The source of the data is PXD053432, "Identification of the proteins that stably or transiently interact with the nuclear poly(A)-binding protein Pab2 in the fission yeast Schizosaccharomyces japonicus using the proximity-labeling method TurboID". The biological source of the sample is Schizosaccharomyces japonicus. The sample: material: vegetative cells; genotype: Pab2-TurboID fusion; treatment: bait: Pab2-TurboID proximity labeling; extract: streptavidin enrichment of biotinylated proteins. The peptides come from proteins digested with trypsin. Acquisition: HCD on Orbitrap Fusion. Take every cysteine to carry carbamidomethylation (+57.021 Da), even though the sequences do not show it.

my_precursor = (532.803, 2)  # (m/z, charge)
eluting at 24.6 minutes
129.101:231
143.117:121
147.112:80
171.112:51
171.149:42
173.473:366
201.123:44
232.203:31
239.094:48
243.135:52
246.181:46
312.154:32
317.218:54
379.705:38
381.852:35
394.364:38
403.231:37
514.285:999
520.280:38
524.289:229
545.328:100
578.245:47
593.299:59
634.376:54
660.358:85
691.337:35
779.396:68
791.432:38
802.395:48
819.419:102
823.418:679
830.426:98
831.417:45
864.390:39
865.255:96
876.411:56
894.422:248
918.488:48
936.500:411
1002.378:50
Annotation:
* 147.112 = y1 +K
* 246.181 = y2 +V
* 317.218 = y3 +A
* 545.328 = y5 +VE
* 660.358 = y6 +D
* 823.418 = y7 +Y
* 936.500 = y8 +L
* 520.280 = b4
* 819.419 = b7 +VEA
* 918.488 = b8 +V
* 129.101 = y1-H2O
* 802.395 = b7-NH3
* 791.432 = a7
* 524.289 = precursor-NH3++
Assignment: KLYDVEAVK (near certain)
PTMs: none
Molecular formula: C49H81N11O15
Monoisotopic mass: 1063.5914 Da
Explained intensity: 44%
Precursor neutral mass: 1063.591 Da
Order not shown by the fragments: V5-E6